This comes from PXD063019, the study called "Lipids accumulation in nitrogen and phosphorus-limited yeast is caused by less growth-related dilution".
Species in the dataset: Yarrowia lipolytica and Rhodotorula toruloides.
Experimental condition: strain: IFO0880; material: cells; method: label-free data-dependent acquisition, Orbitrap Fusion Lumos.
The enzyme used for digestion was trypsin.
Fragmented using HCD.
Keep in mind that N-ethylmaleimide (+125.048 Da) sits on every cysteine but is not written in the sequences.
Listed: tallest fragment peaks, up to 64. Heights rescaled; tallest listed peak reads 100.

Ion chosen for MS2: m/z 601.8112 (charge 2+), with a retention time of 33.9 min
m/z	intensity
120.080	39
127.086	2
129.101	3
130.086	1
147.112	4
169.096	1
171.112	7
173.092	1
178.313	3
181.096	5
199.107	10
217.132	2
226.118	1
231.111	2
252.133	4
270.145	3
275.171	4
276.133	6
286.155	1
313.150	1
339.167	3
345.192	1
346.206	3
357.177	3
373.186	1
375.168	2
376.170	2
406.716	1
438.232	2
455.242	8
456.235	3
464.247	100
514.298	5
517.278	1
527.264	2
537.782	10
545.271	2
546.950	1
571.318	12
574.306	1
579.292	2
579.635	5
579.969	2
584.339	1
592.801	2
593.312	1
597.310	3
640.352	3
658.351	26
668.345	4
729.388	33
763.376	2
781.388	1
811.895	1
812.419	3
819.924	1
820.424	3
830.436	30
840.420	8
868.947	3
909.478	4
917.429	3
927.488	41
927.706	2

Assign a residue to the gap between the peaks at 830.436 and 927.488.
The spacing of 97.052 matches proline (P), whose residue mass is 97.053.

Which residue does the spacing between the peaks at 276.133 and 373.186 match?
They sit 97.053 apart, and that matches proline (P) (residue mass 97.053).

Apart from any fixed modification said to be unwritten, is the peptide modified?
None to report.

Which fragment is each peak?
120.080 = imm. F | 129.101 = y1-H2O | 130.086 = y1-NH3 | 147.112 = y1 | 169.096 = int PA | 171.112 = int PT-CO | 173.092 = int TA | 181.096 = int PT-H2O | 199.107 = int PT | 226.118 = int GPA | 252.133 = int PTA-H2O | 270.145 = int PTA | 275.171 = y3 | 276.133 = b3 | 313.150 = int ASGP | 345.192 = a4 | 346.206 = y4 | 357.177 = int PTAS | 373.186 = b4 | 406.716 = y10-H2O^2+ | 455.242 = y11-H2O^2+ | 464.247 = y11^2+ | 514.298 = y6 | 517.278 = a6 | 527.264 = b6-H2O | 537.782 = y12^2+ | 545.271 = b6 | 571.318 = y7 | 592.801 = p-H2O^2+ | 658.351 = y8 | 729.388 = y9 | 812.419 = y10-H2O | 830.436 = y10 | 909.478 = y11-H2O | 927.488 = y11

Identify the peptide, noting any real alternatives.
AGFPTASGPAAGAK
Conf.: secure
Close rivals: none found

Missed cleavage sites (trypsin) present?
None.

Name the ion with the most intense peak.
Peak m/z 464.247 -> y11^2+: the last 11 residues (PTASGPAAGAK), charge 2+.